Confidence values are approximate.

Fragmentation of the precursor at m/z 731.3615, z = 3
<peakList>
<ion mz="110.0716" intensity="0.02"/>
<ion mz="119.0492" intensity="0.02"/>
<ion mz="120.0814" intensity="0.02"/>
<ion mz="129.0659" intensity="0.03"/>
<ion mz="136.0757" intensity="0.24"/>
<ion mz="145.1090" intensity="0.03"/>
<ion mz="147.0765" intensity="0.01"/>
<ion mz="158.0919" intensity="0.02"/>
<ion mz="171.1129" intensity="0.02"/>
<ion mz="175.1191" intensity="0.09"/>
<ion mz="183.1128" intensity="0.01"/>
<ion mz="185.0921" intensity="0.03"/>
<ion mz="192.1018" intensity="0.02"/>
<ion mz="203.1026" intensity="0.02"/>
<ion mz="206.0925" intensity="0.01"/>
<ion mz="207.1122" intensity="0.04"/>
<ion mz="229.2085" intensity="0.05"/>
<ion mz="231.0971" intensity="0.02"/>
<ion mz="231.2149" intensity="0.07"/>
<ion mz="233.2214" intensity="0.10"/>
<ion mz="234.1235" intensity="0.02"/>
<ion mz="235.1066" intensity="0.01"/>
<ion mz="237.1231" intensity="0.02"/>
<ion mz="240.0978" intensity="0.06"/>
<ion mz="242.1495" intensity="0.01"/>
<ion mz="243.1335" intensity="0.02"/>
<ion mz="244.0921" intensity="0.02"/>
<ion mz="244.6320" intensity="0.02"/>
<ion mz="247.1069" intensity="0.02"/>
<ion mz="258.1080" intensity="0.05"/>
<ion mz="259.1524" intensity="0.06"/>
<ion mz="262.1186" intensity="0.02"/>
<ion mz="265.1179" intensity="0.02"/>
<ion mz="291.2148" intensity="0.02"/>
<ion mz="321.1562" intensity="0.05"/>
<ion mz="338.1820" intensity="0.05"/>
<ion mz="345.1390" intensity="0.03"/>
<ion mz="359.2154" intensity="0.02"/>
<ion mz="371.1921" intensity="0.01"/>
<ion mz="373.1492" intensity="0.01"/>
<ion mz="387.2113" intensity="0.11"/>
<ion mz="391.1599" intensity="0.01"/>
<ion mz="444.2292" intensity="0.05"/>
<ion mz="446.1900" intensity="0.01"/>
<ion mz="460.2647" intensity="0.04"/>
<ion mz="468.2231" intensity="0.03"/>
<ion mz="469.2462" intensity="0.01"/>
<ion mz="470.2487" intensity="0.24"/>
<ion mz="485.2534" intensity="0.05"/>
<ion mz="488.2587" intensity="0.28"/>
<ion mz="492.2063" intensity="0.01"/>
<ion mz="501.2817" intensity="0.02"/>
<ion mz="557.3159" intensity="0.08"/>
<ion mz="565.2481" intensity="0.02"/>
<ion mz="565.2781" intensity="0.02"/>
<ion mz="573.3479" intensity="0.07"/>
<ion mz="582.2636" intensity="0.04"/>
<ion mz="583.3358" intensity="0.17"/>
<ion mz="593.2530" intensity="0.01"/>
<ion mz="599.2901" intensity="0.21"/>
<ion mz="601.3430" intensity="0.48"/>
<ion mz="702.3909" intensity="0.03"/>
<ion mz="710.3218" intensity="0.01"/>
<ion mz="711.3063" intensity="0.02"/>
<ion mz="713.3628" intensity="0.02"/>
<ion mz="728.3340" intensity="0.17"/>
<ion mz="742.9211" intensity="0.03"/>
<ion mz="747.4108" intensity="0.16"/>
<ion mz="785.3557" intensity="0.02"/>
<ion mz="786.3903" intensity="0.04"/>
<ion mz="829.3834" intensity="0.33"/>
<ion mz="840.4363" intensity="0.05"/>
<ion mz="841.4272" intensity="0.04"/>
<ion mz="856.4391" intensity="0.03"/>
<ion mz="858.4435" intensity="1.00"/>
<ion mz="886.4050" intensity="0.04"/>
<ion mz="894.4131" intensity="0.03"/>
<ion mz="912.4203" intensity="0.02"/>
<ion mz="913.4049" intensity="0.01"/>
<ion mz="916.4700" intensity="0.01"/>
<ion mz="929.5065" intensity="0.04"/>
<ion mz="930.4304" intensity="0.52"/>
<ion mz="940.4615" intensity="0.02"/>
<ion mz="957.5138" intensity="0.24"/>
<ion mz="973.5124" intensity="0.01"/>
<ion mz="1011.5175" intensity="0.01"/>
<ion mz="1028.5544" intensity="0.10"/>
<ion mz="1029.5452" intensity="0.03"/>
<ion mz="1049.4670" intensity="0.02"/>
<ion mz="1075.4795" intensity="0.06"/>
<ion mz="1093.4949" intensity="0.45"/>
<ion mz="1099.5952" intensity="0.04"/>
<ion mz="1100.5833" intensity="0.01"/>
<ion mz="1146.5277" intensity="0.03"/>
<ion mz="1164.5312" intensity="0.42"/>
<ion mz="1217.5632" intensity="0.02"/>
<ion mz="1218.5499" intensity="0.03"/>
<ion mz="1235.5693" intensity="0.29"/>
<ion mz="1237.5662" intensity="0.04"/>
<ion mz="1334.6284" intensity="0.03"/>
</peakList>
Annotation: y1 (175.1191) | y2 (338.1820) | y3 (485.2534) | y4 (599.2901) | y5 (728.3340) | y6 (829.3834) | y7 (930.4304) | y8 (1093.4949) | y9 (1164.5312) | y10 (1235.5693) | y11 (1334.6284) | b1 (259.1524) | b2 (387.2113) | b3 (488.2587) | b4 (601.3430) | b6 (858.4435) | b7 (957.5138) | b8 (1028.5544) | b9 (1099.5952) | y1-NH3 (158.0919) | y2-NH3 (321.1562) | y3-NH3 (468.2231) | y4-NH3 (582.2636) | y5-H2O (710.3218) | y5-NH3 (711.3063) | y7-H2O (912.4203) | y7-NH3 (913.4049) | y8-H2O (1075.4795) | y9-H2O (1146.5277) | y10-H2O (1217.5632) | y10-NH3 (1218.5499) | b3-H2O (470.2487) | b4-H2O (583.3358) | b5-NH3 (713.3628) | b6-H2O (840.4363) | b8-NH3 (1011.5175) | a2 (359.2154) | a3 (460.2647) | a4 (573.3479) | int(VA) (171.1129) | int(TT-H2O) (185.0921) | int(TT) (203.1026) | int(AY-CO) (207.1122) | int(TE) (231.0971) | int(NF-CO) (234.1235) | int(AY) (235.1066) | int(YT-CO) (237.1231) | int(EQ-H2O) (240.0978) | int(VAA) (242.1495) | int(LE) (243.1335) | int(EN) (244.0921) | int(YT-H2O) (247.1069) | int(EQ) (258.1080) | int(NF) (262.1186) | int(YT) (265.1179) | int(TEN) (345.1390) | int(LEQ) (371.1921) | int(ENF-H2O) (373.1492) | int(ENF) (391.1599) | int(TTEN) (446.1900) | int(TENF) (492.2063) | imm F (120.0814) | imm Y (136.0757) | cleaved tag (145.1090)
Ranking:
1. [+144.1021]-NQTLEQVAAYTTENFYR [confident, 99%]
Molecular formula: C94[13C]3H146N25[15N]O32 | Precursor mass error: -1.9 ppm | Share of listed intensity explained: 85% | Cleavages seen: 15 of 16 | Organism: Neisseria gonorrhoeae | Order taken from the database: E5-Q6

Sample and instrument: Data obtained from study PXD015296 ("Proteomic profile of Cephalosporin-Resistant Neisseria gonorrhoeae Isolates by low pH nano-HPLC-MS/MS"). Species of origin: Neisseria gonorrhoeae. Conditions of this sample: material: cells; medium: GC agar; time: 20 h growth; extract: whole-cell lysate, tryptic peptides; itraq channels: reference strain ATCC 49226 (114) and three cephalosporin-resistant clinical isolates (115, 116, 117). The digest was prepared with trypsin. The spectra were recorded on Q Exactive.